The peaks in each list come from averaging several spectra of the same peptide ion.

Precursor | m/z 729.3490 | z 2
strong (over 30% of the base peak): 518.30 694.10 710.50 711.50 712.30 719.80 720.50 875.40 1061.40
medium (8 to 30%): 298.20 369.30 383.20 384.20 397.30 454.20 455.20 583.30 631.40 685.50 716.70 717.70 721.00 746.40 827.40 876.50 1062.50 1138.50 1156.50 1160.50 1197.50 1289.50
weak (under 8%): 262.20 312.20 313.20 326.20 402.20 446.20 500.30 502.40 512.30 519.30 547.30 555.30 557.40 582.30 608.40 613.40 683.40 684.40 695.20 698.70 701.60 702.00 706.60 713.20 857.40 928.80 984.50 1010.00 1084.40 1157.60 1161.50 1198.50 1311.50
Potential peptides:
1) APEVWEDEQNLK - 0.99
Mods: none; Theoretical neutral mass: 1456.6834 Da; Backbone bonds with an ion: 10 of 11; Protein match: Receptor-type tyrosine-protein phosphatase N2 (Ptprn2, Q63475); Residues whose order the peaks leave open: N10-L11
Interpreted peaks: 298.20: b3, 369.30: a4, 397.30: b4, 502.40: y4, 555.30: a5, 583.30: b5, 613.40: y5-H2O, 631.40: y5, 684.40: a6, 694.10: y11(2+), 720.50: precursor-H2O(2+), 746.40: y6, 827.40: b7, 857.40: y7-H2O, 875.40: y7, 876.50: y7 M+1, 1061.40: y8, 1062.50: y8 M+1, 1084.40: b9, 1160.50: y9, 1161.50: y9 M+1, 1289.50: y10, 1311.50: b11

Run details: The biological source of the sample is Rattus norvegicus. The spectra were recorded with CID fragmentation. The fragment scans are low resolution (about ±0.5 m/z).